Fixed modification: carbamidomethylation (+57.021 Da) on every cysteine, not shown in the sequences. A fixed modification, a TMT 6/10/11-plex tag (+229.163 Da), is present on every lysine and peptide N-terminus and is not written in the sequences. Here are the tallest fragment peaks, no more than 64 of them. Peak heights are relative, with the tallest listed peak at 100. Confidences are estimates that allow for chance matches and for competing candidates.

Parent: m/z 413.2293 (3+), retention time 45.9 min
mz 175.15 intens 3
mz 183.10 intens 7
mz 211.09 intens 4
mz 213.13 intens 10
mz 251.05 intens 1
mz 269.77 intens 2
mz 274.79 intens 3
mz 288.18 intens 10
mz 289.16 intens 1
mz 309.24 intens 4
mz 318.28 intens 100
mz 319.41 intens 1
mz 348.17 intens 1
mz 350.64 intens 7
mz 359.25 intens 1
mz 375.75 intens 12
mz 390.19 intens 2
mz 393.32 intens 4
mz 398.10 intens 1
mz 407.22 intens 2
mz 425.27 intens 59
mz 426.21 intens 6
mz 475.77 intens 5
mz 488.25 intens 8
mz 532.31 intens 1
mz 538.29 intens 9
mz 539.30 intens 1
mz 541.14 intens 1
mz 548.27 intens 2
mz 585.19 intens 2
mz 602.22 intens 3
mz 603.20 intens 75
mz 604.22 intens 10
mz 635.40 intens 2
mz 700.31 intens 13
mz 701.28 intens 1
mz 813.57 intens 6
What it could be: {"EEDPIHLR": 0.99}
Precursor error: -0.4 ppm
Intensity explained: 89%
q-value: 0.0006
Observed mass: 1236.666 Da
Residues the ladder does not order: none
Peak annotations: 175.15: y1, 213.13: y3²⁺, 269.77: y4²⁺, 288.18: y2, 309.24: y5-H2O²⁺, 318.28: y5²⁺, 350.64: b4²⁺, 359.25: b1, 375.75: y6²⁺, 425.27: y3, 426.21: y3 iso1, 475.77: b6²⁺, 488.25: b2, 538.29: y4, 539.30: y4 iso1, 603.20: b3, 604.22: b3 iso1, 635.40: y5, 700.31: b4, 701.28: b4 iso1

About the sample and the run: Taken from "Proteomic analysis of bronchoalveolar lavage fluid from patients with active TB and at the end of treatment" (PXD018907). This one is from Homo sapiens. The sample: material: bronchoalveolar lavage fluid supernatant; mixed groups: active TB pretreatment and end of treatment in one TMT set; extract: albumin and IgG depleted, C18 StageTip fractionated peptides; fraction: fraction 1. Proteins were digested with trypsin. The spectra come from Orbitrap Fusion Lumos, and fragmentation was by CID. The fragment scans are low resolution (about ±0.5 m/z).